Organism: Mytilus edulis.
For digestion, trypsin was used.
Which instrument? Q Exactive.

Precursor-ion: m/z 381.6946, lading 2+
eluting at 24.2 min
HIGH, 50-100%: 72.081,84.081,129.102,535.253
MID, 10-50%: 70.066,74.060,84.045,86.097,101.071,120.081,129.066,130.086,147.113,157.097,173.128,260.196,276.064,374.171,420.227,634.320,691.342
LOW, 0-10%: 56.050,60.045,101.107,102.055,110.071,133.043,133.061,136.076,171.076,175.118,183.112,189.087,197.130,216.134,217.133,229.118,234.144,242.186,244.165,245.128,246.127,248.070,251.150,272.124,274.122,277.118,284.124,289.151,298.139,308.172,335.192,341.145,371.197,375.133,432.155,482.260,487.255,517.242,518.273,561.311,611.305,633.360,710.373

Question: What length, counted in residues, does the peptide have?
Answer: Its length is 7 residues.

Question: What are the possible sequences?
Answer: AGVDC[Carbamidomethyl]IK [0.99]

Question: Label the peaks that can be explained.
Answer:
  147.113 y_1
  260.196 y_2
  420.227 y_3
  535.253 y_4
  634.320 y_5
  691.342 y_6
  129.066 b_2
  129.102 y_1-18
  130.086 y_1-17
  242.186 y_2-18
  517.242 y_4-18
  101.071 a_2
  157.097 GV internal
  246.127 C[Carbamidomethyl]I-28 internal
  248.070 DC[Carbamidomethyl]-28 internal
  272.124 GVD internal
  274.122 C[Carbamidomethyl]I internal
  276.064 DC[Carbamidomethyl] internal
  375.133 VDC[Carbamidomethyl] internal
  432.155 GVDC[Carbamidomethyl] internal
  72.081 imm V
  84.081 imm K-17
  86.097 imm L/I
  101.107 imm K
  133.043 imm C(cam)
Probably mixed in: TDSKVEFTSK, charge 3, m/z 381.20; its peaks: y_2 234.144, y_3 335.192, y_4 482.260, y_5 611.305, y_6 710.373